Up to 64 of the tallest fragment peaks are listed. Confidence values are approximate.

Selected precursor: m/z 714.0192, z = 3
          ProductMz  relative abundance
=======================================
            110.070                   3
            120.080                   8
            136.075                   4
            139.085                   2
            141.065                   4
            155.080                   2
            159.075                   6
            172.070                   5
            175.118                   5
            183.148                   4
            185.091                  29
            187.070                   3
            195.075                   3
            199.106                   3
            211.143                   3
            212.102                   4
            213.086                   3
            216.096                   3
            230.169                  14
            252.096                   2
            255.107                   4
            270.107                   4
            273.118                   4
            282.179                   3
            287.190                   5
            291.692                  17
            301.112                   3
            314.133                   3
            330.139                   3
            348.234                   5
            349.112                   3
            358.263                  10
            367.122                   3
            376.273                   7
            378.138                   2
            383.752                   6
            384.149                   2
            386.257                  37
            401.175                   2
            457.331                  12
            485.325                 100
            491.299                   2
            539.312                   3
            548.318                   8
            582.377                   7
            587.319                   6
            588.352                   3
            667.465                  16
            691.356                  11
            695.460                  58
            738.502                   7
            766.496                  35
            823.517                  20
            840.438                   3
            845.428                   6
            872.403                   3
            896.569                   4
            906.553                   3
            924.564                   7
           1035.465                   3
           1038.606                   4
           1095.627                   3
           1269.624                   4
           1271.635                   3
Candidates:
  (tmt)-SPYNPGFLYGTPTPEDR | 90%
Formula: C95[13C]4H143N22[15N]O30 | Monoisotopic mass: 2139.0476 Da | Mass error: -5.5 ppm | Explained intensity: 17% | Order not shown by the fragments: S1-N4, P5-G6, F7-L8, G10-D16
Matched peaks:
ion	m/z
imm(F)	120.080
imm(Y)	136.075
y1	175.118
intact tag	230.169
y2-17	273.118
a2	386.257
y3-18	401.175
b4	691.356
b6	845.428
y8	872.403
y9	1035.465

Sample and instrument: They suggest casein labelled with tandem mass tags (TMT) and measured in four runs, possibly as a method or standard test. Enzyme used for proteolysis: trypsin. The experiment used HCD for fragmentation.